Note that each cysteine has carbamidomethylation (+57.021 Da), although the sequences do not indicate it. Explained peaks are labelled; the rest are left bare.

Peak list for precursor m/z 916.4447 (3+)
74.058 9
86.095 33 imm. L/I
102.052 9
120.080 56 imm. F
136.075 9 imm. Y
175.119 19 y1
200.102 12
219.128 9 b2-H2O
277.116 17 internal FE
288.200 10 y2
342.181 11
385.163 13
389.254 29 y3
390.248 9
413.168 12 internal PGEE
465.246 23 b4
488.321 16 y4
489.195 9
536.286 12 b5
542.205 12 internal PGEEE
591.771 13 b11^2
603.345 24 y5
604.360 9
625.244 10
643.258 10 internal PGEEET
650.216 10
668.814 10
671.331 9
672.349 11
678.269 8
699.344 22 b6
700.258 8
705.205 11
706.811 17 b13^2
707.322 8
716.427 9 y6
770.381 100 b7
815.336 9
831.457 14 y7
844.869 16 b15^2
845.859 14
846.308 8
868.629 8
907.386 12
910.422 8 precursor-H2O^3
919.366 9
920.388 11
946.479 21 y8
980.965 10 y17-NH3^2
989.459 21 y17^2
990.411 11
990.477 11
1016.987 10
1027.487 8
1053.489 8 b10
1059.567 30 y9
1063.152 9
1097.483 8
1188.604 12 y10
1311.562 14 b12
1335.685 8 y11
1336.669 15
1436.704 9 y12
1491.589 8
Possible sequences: {"HVEVAYAPGEEETFELDDLDVTIR": "confident, 99%"}
PTMs: none; Chemical formula: C121H183N29O44; Monoisotopic mass: 2746.2974 Da; Precursor mass error: +5.4 ppm; Bonds covered: 18 of 23; Taxon: Haloferax mediterranei

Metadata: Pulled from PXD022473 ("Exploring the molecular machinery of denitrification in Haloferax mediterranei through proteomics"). Species of origin: Haloferax mediterranei ATCC 33500. Conditions of this sample: strain: R-4 (ATCC 33500); material: membrane fraction (detergent micelles); genotype: wild type; treatment: anaerobic with 50 mM nitrate (denitrifying); time: 6 days anaerobic incubation; medium: 20% salt water with 0.5% yeast extract; extract: Triton X-100 solubilised membrane proteins; method: reversed-phase peptide LC, positive ESI QTOF, Auto MS/MS. Digestion enzyme: trypsin. The fragmentation method was CID.